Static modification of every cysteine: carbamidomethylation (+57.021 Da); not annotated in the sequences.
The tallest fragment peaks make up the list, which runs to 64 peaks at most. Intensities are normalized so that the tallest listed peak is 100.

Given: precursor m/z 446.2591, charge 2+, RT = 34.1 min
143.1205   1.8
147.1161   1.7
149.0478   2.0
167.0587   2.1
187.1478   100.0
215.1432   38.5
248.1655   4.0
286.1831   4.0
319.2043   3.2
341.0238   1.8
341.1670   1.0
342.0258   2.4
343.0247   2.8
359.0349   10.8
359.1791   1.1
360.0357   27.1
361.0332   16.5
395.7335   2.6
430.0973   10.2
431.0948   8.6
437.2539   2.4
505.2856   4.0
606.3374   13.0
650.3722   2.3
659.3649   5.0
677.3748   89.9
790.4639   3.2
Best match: TIATKQ(+0.98)TK (fairly confident, 90%)
Modifications: deamidation on Q6; Calculated mass: 890.5073 Da; Matched intensity: 71%
Ion assignments:
a2: 187.1478
b2: 215.1432
y7^2+: 395.7335
precursor-H2O^2+: 437.2539
y4: 505.2856
y5: 606.3374
y6-H2O: 659.3649
y6: 677.3748
y7: 790.4639

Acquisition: organism=Homo sapiens. Tandem mass spectra were obtained by HCD.